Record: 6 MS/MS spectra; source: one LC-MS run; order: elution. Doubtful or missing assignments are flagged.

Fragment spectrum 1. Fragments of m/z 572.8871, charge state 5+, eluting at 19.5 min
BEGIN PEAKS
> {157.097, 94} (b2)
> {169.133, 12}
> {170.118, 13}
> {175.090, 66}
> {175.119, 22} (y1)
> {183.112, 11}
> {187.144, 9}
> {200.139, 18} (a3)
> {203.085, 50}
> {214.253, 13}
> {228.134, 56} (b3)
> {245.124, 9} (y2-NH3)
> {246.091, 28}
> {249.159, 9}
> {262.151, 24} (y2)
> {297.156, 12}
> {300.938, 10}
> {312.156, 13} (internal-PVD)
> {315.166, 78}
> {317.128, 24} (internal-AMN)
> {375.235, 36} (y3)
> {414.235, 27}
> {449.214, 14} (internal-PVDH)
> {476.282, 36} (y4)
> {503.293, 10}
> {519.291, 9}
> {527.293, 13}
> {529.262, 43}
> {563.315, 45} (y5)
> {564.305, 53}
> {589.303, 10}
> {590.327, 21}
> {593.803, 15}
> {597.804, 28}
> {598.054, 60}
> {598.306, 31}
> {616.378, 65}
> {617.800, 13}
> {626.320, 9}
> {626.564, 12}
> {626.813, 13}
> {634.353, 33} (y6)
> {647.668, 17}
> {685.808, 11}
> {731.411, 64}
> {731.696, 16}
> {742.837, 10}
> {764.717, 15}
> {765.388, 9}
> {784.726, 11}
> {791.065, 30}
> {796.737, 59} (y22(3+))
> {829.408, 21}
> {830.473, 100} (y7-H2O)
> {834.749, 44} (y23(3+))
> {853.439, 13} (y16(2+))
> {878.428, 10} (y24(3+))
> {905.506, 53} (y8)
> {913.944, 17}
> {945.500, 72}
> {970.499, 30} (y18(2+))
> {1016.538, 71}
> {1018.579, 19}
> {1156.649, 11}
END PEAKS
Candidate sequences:
1. GVAMNPVDHPHGGGNHQHIGK(hib)ASTISR: 90%
Theoretical neutral mass: 2859.3947 Da; Mass error: +1.5 ppm; Intensity explained: 39%

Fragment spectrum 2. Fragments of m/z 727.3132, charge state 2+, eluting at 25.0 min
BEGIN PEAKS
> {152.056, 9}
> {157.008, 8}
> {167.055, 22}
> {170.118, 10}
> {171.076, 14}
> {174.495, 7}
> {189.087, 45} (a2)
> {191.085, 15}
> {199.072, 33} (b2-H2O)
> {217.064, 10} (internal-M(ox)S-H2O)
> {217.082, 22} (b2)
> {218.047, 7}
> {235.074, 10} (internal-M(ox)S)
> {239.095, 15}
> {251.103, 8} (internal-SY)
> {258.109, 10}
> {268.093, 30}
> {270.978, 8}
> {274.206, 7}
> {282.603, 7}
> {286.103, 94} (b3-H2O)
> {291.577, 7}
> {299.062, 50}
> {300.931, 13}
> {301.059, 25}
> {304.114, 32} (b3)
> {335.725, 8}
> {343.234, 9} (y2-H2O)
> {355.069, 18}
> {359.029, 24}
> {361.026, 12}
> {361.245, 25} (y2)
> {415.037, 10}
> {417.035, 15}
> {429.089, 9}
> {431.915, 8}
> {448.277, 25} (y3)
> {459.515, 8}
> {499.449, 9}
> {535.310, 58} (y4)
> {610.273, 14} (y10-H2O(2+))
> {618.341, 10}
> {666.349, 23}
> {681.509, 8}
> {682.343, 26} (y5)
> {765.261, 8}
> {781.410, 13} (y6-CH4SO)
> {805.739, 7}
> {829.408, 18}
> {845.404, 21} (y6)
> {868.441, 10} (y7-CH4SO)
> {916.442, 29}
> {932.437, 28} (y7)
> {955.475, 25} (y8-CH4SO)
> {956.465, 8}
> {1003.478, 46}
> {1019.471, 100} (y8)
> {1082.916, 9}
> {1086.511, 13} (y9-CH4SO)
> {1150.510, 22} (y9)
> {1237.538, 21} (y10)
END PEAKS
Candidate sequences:
1. DTSMSSYM(ox)SSK(hib)K: 55%
2. DTSMSSYM(ox)SSKK(hib): 20%
3. DTSM(ox)SSYMSSK(hib)K: 15%
Too few site-determining ions to place the modification firmly.

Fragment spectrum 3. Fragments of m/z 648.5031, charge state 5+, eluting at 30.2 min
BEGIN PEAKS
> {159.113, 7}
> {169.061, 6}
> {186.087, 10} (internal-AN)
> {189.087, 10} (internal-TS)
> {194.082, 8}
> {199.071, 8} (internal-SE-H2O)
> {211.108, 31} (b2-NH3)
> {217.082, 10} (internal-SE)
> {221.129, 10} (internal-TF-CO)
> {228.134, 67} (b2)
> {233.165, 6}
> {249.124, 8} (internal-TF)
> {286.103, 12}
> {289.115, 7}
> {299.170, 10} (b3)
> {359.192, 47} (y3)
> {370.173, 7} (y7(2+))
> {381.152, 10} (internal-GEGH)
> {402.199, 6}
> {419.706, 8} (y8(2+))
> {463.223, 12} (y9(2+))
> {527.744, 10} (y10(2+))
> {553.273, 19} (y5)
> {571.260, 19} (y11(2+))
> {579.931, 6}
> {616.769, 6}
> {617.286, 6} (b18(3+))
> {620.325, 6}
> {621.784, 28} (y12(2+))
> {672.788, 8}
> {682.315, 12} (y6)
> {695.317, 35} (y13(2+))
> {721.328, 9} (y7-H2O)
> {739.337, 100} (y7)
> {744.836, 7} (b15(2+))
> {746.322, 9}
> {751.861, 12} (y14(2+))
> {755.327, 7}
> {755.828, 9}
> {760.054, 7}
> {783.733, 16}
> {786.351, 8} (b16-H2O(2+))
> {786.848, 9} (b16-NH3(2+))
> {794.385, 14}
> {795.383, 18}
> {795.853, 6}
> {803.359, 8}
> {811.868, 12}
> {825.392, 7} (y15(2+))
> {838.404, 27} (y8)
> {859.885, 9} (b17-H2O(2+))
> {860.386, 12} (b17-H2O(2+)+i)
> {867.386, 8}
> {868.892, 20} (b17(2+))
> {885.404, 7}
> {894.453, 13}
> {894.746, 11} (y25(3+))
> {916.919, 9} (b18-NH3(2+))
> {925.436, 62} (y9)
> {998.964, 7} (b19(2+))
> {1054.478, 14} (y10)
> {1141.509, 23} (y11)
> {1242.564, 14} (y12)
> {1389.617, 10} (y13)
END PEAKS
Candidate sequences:
1. VQANGSN(deam)GVSHHNQGTFLFTSESVGEGHPDK: 40%
2. VQAN(deam)GSNGVSHHNQGTFLFTSESVGEGHPDK: 40%
3. VQANGSNGVSHHN(deam)QGTFLFTSESVGEGHPDK: 10%
Too few site-determining ions to place the modification firmly.

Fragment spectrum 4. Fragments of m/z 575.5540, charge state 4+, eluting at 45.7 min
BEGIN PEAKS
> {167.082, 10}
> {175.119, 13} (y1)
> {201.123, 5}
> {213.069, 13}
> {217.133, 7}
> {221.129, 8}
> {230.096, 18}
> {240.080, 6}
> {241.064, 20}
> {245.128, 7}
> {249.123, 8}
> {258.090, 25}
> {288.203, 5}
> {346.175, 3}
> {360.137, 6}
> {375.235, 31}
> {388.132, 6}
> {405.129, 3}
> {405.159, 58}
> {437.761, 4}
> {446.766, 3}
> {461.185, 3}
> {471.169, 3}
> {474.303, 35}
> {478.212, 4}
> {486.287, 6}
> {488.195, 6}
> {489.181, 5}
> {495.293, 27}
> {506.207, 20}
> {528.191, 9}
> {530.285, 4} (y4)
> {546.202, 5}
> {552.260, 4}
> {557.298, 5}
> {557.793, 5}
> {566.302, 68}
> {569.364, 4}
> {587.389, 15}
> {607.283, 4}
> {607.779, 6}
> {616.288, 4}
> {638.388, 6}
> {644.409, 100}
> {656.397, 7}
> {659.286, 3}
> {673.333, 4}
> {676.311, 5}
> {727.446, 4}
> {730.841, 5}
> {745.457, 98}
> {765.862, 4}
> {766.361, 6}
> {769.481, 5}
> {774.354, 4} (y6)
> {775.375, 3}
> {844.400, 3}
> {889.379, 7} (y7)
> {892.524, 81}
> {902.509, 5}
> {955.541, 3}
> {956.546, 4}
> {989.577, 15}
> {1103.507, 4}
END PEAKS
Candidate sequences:
1. GRIVEVSLADLQKDEDHAFR with an M+1 precursor: 30%

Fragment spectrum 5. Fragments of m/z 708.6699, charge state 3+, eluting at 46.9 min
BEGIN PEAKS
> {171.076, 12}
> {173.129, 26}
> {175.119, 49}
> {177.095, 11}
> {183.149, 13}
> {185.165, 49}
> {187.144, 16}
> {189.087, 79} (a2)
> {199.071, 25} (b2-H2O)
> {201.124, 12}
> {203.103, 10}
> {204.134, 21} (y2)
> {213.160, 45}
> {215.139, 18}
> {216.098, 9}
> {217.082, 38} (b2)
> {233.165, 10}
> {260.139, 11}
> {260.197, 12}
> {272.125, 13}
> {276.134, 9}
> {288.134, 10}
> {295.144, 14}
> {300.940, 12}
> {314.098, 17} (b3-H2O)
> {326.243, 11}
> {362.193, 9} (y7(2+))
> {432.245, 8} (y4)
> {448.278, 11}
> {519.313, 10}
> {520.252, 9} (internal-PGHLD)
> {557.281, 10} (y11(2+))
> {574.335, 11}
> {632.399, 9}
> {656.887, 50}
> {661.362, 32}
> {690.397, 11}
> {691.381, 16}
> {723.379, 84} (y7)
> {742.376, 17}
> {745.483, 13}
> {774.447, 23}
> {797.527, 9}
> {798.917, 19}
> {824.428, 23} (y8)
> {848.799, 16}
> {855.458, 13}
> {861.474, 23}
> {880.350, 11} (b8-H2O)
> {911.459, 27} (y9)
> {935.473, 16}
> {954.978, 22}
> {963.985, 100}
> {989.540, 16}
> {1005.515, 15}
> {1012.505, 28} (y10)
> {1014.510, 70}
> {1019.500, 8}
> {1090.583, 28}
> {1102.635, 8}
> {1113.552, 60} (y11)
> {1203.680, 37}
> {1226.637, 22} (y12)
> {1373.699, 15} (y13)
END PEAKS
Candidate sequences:
1. DTN(deam)GSQFFITTSTPGHLDGK: 90%
Theoretical neutral mass: 2122.9807 Da; Mass error: +3.4 ppm; Intensity explained: 33%

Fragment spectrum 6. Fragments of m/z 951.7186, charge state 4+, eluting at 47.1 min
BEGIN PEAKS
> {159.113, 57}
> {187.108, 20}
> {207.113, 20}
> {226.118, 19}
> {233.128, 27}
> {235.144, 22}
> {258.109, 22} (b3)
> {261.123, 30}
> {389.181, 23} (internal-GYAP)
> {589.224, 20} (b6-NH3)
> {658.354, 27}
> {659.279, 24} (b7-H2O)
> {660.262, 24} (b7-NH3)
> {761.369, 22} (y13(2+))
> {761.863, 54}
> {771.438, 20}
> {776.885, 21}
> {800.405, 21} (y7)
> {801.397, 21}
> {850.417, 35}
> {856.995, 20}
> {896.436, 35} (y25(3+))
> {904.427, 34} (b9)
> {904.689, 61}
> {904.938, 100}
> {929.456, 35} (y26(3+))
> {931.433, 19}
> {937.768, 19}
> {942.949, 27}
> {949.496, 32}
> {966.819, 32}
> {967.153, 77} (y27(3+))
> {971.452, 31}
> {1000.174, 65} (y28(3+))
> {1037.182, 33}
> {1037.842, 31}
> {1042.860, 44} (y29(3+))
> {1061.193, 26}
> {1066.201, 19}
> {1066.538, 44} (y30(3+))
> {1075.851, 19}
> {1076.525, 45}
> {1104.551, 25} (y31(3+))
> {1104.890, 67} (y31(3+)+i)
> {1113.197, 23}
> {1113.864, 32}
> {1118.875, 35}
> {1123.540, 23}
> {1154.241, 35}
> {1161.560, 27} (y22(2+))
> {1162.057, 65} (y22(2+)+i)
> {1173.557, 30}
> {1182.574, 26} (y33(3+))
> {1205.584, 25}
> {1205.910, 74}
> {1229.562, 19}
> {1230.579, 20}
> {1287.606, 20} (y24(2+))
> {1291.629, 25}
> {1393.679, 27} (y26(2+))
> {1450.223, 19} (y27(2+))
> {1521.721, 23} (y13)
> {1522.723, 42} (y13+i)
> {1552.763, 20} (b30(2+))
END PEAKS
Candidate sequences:
1. GAESFNAQVIVLN(deam)HPGQVGAGYAPVLDC(cam)HTAHIAC(cam)K with an M+1 precursor: 40%
2. GAESFNAQVIVLNHPGQ(deam)VGAGYAPVLDC(cam)HTAHIAC(cam)K with an M+1 precursor: 40%

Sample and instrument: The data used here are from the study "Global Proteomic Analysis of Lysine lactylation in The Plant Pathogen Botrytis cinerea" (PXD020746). Recorded for this sample: organism: Botrytis cinerea; strain: B05.10; material: mycelium; genotype: wild type; medium: YEPD; extract: anti-lactyllysine enriched tryptic peptides. The enzyme used for digestion was trypsin. The mass spectrometer used was Q Exactive HF, with HCD as the fragmentation method.